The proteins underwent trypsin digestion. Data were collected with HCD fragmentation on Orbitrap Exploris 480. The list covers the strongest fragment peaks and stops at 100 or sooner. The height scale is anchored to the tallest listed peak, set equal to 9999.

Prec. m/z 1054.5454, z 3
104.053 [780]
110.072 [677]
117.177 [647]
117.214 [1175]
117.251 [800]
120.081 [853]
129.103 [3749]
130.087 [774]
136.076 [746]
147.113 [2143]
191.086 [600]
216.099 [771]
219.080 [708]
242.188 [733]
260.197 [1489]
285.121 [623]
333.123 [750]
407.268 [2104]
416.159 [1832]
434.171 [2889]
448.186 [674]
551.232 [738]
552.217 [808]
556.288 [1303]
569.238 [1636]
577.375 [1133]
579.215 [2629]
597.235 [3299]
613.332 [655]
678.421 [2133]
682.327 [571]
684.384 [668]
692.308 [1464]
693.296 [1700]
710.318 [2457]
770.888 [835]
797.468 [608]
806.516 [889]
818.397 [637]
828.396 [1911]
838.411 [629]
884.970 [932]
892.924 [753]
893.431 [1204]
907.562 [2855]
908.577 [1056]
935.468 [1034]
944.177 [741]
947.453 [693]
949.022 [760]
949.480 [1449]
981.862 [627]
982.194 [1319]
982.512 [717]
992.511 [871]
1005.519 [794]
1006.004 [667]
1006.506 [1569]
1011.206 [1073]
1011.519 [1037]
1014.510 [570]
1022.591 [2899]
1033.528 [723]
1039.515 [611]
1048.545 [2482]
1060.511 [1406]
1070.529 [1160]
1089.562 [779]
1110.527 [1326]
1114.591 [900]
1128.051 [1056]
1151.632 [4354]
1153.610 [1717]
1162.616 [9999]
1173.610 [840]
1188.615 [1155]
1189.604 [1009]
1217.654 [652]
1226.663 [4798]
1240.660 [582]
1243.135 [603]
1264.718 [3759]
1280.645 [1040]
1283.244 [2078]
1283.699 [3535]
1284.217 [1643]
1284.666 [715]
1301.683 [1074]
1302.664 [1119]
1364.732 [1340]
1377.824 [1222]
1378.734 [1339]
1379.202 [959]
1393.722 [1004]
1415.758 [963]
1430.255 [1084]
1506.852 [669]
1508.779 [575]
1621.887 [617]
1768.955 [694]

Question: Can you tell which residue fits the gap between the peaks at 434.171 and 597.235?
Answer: Difference 163.064, in line with tyrosine (Y) (residue mass 163.063).

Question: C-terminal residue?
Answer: Lysine (K)

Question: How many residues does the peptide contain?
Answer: Number of residues: 27.

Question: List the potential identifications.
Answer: MSNTYIKPGSWKFDELLEDTKTGIFLK (99%)

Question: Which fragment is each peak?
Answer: 104.053 = immonium M, 120.081 = immonium F, 129.103 = y1-H2O, 130.087 = y1-NH3, 136.076 = immonium Y, 147.113 = y1, 191.086 = a2, 216.099 = internal-NT, 219.080 = b2, 242.188 = y2-H2O, 260.197 = y2, 333.123 = b3, 407.268 = y3, 416.159 = b4-H2O, 434.171 = b4, 556.288 = internal-PGSWK, 569.238 = a5, 577.375 = y5, 597.235 = b5, 678.421 = y6, 682.327 = a6, 692.308 = b6-H2O, 693.296 = b6-NH3, 710.318 = b6, 770.888 = b13++, 806.516 = y7, 828.396 = b14++, 838.411 = b7, 884.970 = y15++, 892.924 = b15++, 893.431 = b15++ 13C, 907.562 = y8, 935.468 = b8, 949.022 = y16++, 981.862 = y25+++, 982.194 = y25+++ 13C, 1006.004 = b17++, 1006.506 = b17++ 13C, 1022.591 = y9, 1048.545 = precursor-H2O+++, 1070.529 = b18++, 1128.051 = b19++, 1151.632 = y10, 1153.610 = y20-H2O++, 1162.616 = y20++, 1217.654 = y21-H2O++, 1226.663 = y21++, 1264.718 = y11, 1364.732 = y23++, 1506.852 = y13, 1621.887 = y14, 1768.955 = y15